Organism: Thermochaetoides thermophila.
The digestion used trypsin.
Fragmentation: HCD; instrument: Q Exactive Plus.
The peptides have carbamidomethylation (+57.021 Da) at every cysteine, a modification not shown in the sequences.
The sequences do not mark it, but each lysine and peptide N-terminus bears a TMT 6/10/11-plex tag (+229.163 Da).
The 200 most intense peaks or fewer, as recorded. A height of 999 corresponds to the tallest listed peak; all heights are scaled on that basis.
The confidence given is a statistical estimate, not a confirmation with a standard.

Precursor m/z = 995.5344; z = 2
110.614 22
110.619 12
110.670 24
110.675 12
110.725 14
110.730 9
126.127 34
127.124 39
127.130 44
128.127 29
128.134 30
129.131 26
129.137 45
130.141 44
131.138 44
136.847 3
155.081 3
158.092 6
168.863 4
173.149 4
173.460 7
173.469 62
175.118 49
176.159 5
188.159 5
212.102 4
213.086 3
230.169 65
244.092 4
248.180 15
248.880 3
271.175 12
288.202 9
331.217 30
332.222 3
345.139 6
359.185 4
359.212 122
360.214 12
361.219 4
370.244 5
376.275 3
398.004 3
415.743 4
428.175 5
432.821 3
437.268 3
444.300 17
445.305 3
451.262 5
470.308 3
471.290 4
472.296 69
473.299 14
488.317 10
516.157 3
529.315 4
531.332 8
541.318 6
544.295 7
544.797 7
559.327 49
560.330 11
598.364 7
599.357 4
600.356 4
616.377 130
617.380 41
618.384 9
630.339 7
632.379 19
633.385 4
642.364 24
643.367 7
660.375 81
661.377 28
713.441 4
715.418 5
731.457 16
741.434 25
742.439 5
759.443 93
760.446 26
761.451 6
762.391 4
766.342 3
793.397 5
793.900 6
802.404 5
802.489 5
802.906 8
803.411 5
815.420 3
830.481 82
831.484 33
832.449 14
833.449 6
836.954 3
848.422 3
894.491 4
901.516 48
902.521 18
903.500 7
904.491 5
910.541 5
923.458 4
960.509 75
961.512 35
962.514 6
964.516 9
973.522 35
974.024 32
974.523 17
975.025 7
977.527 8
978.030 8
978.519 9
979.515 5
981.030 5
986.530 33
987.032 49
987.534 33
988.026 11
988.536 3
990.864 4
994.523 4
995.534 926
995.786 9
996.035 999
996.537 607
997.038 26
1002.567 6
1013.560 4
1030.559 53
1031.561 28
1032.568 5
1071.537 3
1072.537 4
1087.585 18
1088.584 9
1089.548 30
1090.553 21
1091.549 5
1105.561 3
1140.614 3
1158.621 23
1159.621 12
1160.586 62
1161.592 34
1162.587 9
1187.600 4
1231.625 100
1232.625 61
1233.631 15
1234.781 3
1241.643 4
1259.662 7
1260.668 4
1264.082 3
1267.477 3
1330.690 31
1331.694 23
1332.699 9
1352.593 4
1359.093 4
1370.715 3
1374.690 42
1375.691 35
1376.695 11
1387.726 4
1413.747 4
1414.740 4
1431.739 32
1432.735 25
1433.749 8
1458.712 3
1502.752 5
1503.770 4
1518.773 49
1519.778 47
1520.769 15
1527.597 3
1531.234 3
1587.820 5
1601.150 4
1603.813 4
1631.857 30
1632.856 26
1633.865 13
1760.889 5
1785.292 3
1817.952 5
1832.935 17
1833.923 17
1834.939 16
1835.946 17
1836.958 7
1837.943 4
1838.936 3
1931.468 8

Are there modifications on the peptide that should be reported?
No, none.

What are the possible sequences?
ELSTVAAEGATDQTVLR (confidence 0.99)

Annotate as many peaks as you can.
| m/z | ion |
|---|---|
| 996.035 | p 2+ 13C |
| 995.534 | p 2+ |
| 996.537 | p 2+ 13C2 |
| 616.377 | y_5 |
| 359.212 | b_1 |
| 1231.625 | y_12 |
| 759.443 | b_5 |
| 830.481 | b_6 |
| 660.375 | b_4 |
| 960.509 | y_9 |
| 472.296 | b_2 |
| 230.169 | tag ion |
| 1160.586 | y_11 |
| 1232.625 | y_12 13C |
| 1030.559 | b_8 |
| 559.327 | b_3 |
| 175.118 | y_1 |
| 1518.773 | y_15 |
| 987.032 | p-H2O 2+ 13C |
| 901.516 | b_7 |
| 1519.778 | y_15 13C |
| 129.137 | reporter |
| 130.141 | reporter |
| 131.138 | reporter |
| 127.130 | reporter |
| 1374.690 | b_12 |
| 617.380 | y_5 13C |
| 127.124 | reporter |
| 1375.691 | b_12 13C |
| 961.512 | y_9 13C |
| 1161.592 | y_11 13C |
| 126.127 | reporter |
| 831.484 | b_6 13C |
| 986.530 | p-H2O 2+ |
| 987.534 | p-H2O 2+ 13C2 |
| 1431.739 | y_14 |
| 1330.690 | y_13 |
| 331.217 | a_1 |
| 1089.548 | y_10 |
| 1631.857 | y_16 |
| 128.134 | reporter |
| 128.127 | reporter |
| 1031.561 | b_8 13C |
| 661.377 | b_4 13C |
| 997.038 | p 2+ 13C3 |
| 1632.856 | y_16 13C |
| 129.131 | reporter |
| 760.446 | b_5 13C |
| 1432.735 | y_14 13C |
| 741.434 | b_5-H2O |
| 642.364 | b_4-H2O |
| 1331.694 | y_13 13C |
| 1158.621 | b_10 |
| 1090.553 | y_10 13C |
| 632.379 | a_4 |
| 902.521 | b_7 13C |
| 1087.585 | b_9 |
| 444.300 | a_2 |
| 1233.631 | y_12 13C2 |
| 1520.769 | y_15 13C2 |
| 832.449 | y_7 |
| 473.299 | b_2 13C |
| 1633.865 | y_16 13C2 |
| 360.214 | b_1 13C |
| 271.175 | y_2-NH3 |
| 1159.621 | b_10 13C |
| 560.330 | b_3 13C |
| 1376.695 | b_12 13C2 |
| 488.317 | y_4 |
| 1088.584 | b_9 13C |
| 288.202 | y_2 |
| 1332.699 | y_13 13C2 |
| 618.384 | y_5 13C2 |
| 1162.587 | y_11 13C2 |
| 531.332 | a_3 |
| 1433.749 | y_14 13C2 |
| 598.364 | y_5-H2O |
| 1259.662 | b_11 |
| 643.367 | b_4-H2O 13C |
| 761.451 | b_5 13C2 |
| 541.318 | b_3-H2O |
| 962.514 | y_9 13C2 |
| 833.449 | y_7 13C |
| 1002.567 | a_8 |
| 345.139 | int. TDQ |
| 158.092 | y_1-NH3 |
| 742.439 | b_5-H2O 13C |
| 802.489 | a_6 |
| 1091.549 | y_10 13C2 |
| 1032.568 | b_8 13C2 |
| 370.244 | y_3-NH3 |
| 1502.752 | b_13 |
| 471.290 | y_4-NH3 |
| 361.219 | b_1 13C2 |
| 633.385 | a_4 13C |
| 1072.537 | y_10-H2O 13C |
| 244.092 | int. DQ |
| 1241.643 | b_11-H2O |
| 1260.668 | b_11 13C |
| 1071.537 | y_10-H2O |
| 815.420 | y_7-NH3 |
| 332.222 | a_1 13C |
| 445.305 | a_2 13C |
| 470.308 | y_4-H2O |
| 1140.614 | b_10-H2O |

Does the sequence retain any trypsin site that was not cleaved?
It has none.

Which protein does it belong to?
Uncharacterized protein (CTHT_0056290, G0SC83, Chaetomium thermophilum), residues 45 to 61.

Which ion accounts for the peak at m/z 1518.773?
m/z 1518.773 is labelled y_15, which refers to the last 15 residues (STVAAEGATDQTVLR), charge 1+.